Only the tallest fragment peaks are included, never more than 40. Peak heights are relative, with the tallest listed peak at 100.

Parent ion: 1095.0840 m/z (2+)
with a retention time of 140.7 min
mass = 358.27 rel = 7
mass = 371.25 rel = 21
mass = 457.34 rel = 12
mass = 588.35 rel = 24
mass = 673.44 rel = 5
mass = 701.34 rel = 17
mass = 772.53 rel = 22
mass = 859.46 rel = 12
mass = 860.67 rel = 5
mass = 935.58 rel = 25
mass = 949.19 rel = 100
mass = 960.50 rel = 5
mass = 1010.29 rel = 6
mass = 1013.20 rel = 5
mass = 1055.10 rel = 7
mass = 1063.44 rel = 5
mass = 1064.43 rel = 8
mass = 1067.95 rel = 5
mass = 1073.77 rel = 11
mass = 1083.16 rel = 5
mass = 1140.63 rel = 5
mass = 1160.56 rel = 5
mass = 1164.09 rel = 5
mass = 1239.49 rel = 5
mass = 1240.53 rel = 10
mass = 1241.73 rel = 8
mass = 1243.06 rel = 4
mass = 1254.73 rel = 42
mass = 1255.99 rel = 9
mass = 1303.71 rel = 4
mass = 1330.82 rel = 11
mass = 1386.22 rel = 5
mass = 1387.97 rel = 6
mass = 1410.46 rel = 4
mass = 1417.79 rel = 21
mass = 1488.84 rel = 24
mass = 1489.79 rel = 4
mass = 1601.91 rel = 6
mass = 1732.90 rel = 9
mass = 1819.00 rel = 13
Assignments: 358.27 = b2 | 371.25 = y3 | 457.34 = b3 | 588.35 = b4 | 673.44 = a5 | 701.34 = b5 | 772.53 = b6 | 859.46 = y7 | 935.58 = b7 | 1140.63 = y10-17 | 1160.56 = b9 | 1254.73 = y11 | 1330.82 = b11 | 1417.79 = y12 | 1488.84 = y13 | 1489.79 = y13 isotope | 1601.91 = y14 | 1732.90 = y15 | 1819.00 = b15
Candidate: [TMT6plex]-GAVMIAYPQGLPEFDPVR
How sure: 99%
Modifications: a TMT 6/10/11-plex tag on the N-terminus
Chemical formula: C98[13C]4H158N23[15N]O27S
Mass error: -0.9 ppm
Cleavages seen: 9 of 17
Protein match: UPF0769 protein C21orf59 (PAPYR_7799, A0ABQ8UFH2)
Position in protein: 518-535
Neutral mass: 2188.153 Da
Order not shown by the fragments: G1-A2, P8-Q9, G10-L11, P12-D15, P16-R18

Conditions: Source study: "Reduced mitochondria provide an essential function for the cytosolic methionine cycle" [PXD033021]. Species: Paratrimastix pyriformis. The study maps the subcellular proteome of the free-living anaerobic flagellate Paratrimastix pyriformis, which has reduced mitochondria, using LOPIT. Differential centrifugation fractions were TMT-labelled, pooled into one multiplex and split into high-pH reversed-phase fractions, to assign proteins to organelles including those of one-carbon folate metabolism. Sample conditions: material: cells; tmt channels: differential centrifugation subcellular fractions (LOPIT). The proteins had been digested by trypsin. MS instrument: Orbitrap Fusion | fragmentation: CID. Expect fragment mass errors of up to 0.5 m/z.